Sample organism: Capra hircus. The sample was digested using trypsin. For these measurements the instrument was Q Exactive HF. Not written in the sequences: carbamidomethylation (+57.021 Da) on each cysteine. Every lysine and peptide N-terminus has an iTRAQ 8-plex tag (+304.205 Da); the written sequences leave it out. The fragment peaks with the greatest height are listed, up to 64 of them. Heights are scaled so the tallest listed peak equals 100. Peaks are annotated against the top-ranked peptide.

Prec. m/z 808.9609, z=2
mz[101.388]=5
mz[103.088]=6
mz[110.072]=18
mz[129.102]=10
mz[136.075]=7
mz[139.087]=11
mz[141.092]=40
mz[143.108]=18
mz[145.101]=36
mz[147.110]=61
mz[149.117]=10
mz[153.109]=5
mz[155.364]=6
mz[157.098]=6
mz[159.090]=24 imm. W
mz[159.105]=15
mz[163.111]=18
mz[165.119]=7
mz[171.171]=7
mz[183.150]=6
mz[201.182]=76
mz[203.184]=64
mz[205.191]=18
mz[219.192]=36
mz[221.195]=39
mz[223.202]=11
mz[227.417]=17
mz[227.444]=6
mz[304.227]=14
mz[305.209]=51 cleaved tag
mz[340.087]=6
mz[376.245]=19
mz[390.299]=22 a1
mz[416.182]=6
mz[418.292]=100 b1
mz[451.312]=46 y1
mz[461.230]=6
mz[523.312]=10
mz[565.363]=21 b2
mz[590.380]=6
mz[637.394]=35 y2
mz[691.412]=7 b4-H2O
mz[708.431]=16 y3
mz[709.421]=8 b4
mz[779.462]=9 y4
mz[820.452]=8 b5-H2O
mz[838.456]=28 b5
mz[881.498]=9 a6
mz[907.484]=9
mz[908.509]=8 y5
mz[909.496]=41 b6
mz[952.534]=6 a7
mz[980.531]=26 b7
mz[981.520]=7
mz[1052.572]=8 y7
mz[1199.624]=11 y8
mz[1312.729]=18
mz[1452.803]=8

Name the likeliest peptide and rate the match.
IFGSEAAWK, 99%

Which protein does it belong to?
Very long-chain specific acyl-CoA dehydrogenase, mitochondrial (ACADVL, A0A452G2D9), residues 420 to 428.

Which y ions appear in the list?
y1, y2, y3, y4, y5, y7 and y8.

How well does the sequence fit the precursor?
The m/z should be 808.9665 in theory, so the error is -6.9 ppm.

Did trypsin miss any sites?
Zero.